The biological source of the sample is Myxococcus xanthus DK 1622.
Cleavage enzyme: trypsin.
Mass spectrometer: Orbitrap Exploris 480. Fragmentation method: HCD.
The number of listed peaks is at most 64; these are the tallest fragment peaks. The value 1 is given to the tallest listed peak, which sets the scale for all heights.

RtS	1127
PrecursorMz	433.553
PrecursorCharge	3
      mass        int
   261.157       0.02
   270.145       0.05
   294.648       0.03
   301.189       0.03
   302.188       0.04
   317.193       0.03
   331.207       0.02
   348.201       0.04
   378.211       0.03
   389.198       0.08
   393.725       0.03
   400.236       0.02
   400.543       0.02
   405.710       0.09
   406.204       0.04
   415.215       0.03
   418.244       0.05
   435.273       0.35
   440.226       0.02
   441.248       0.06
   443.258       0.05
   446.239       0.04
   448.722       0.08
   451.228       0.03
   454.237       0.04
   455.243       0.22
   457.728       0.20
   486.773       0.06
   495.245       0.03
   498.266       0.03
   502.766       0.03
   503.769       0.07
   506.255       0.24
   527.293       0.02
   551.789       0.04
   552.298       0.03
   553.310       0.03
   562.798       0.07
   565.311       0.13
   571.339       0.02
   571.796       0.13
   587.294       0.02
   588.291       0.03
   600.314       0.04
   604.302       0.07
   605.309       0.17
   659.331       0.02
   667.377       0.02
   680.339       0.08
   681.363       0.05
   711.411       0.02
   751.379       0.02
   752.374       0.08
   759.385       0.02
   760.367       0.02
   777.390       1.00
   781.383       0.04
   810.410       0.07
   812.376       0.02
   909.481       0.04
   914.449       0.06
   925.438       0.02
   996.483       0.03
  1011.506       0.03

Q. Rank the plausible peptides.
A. SSIPHPDFTAAR
Confidence in the match: very strong
Runners-up: none

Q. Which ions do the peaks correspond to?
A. 270.145 b3-H2O; 317.193 y3; 348.201 internal IPH; 389.198 y7++; 418.244 y4; 448.722 y8-H2O++; 457.728 y8++; 506.255 y9++; 562.798 y10++; 565.311 y5; 680.339 y6; 759.385 y7-H2O; 760.367 y7-NH3; 777.390 y7; 914.449 y8; 1011.506 y9
Likely interfering peptide: LFGTDGVR/2 at m/z 432.73, with 331.207 y3; 446.239 y4; 604.302 y6; 751.379 y7